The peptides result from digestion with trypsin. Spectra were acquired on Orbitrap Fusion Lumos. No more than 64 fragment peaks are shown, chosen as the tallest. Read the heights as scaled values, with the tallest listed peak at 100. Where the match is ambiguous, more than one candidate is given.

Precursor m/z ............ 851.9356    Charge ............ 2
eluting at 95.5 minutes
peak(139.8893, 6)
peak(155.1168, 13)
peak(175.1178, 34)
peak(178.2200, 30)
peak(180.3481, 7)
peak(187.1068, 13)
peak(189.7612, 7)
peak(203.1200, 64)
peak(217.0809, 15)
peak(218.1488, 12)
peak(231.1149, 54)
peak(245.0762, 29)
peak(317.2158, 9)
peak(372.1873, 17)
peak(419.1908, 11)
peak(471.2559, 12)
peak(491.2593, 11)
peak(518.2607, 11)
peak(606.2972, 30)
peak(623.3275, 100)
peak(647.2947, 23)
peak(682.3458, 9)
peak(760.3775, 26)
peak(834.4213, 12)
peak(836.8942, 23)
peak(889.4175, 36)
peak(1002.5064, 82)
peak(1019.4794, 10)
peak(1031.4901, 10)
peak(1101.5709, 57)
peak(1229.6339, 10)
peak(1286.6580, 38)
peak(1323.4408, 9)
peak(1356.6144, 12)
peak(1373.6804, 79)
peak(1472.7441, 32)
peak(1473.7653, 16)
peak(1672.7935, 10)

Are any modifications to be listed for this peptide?
No modification to report.

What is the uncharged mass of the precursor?
Multiplying (m/z − 1.00728) by 2 gives a neutral mass of 1701.857 Da.

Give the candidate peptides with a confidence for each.
VMVSGQVLELEVEDR, firm, 99%

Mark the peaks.
175.1178: y_1
187.1068: internal VS
203.1200: a_2
217.0809: internal ED-28
231.1149: b_2
245.0762: internal ED
372.1873: internal VSGQ
419.1908: y_3
518.2607: y_4
647.2947: y_5
760.3775: y_6
889.4175: y_7
1002.5064: y_8
1101.5709: y_9
1229.6339: y_10
1286.6580: y_11
1373.6804: y_12
1472.7441: y_13

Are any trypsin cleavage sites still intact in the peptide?
Missed cleavages: none.